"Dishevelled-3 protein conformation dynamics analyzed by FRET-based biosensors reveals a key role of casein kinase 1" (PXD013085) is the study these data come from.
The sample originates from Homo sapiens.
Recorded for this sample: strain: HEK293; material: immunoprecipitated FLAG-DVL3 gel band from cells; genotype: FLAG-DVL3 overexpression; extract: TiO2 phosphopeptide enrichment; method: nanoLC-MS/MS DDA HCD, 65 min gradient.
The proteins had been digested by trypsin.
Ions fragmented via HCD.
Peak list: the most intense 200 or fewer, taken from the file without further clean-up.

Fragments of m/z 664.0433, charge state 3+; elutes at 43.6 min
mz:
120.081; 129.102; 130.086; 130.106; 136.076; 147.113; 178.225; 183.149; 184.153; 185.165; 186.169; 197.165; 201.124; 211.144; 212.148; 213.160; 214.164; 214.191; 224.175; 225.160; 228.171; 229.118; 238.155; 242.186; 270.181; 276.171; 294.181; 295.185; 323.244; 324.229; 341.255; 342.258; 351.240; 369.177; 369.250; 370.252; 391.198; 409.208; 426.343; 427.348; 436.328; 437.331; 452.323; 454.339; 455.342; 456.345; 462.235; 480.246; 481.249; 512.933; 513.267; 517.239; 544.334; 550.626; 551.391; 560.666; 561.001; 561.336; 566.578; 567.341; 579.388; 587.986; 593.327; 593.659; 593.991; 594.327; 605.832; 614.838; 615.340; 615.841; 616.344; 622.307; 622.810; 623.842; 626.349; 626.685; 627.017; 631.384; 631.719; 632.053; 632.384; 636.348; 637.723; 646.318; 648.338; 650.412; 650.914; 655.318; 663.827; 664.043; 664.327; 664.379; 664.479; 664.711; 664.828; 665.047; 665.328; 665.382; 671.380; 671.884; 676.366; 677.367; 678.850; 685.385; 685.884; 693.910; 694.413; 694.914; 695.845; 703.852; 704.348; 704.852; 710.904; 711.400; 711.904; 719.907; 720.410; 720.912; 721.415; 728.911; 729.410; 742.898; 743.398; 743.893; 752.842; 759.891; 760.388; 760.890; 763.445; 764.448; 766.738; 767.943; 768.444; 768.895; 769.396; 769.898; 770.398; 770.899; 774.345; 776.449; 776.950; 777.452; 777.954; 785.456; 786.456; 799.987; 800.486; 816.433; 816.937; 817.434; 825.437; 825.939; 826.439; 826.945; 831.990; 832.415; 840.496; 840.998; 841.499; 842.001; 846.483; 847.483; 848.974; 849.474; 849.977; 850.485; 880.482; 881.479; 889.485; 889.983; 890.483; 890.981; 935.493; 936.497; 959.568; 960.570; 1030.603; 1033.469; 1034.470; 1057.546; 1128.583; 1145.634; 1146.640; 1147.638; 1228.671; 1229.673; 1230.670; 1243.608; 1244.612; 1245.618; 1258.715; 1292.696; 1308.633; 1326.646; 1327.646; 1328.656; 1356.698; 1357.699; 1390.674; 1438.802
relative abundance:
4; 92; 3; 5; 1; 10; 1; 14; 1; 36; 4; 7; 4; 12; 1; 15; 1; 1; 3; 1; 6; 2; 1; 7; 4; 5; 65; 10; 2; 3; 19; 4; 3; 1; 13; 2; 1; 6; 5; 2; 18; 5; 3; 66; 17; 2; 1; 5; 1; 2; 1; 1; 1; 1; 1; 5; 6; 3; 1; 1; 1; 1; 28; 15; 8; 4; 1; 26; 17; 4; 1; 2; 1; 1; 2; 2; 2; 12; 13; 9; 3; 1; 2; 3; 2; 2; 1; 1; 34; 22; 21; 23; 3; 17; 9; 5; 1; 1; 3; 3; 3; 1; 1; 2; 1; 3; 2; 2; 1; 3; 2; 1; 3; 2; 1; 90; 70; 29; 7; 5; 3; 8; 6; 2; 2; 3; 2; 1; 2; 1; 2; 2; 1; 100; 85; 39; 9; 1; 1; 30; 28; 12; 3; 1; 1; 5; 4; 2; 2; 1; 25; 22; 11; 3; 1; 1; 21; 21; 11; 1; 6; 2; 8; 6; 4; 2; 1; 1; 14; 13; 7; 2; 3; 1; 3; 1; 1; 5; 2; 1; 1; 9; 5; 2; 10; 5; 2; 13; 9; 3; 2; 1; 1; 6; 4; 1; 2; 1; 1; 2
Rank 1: KLPRTFC(cam)Q(deam)LILDPIFK - very low, 30%
Labelled peaks:
147.113  y1
294.181  y2
544.334  y9++
242.186  b2
1145.634  b9
1258.715  b10
848.974  b14++
129.102  y1-H2O
130.086  y1-NH3
276.171  y2-H2O
224.175  b2-H2O
225.160  b2-NH3
1128.583  b9-NH3
214.191  a2
664.043  prec+++
120.081  immonium F
130.106  y1-H2O 13C
295.185  y2 13C
664.379  prec+++ 13C
664.711  prec+++ 13C2
665.047  prec+++ 13C3
849.474  b14++ 13C
849.977  b14++ 13C2
850.485  b14++ 13C3
1146.640  b9 13C
1147.638  b9 13C2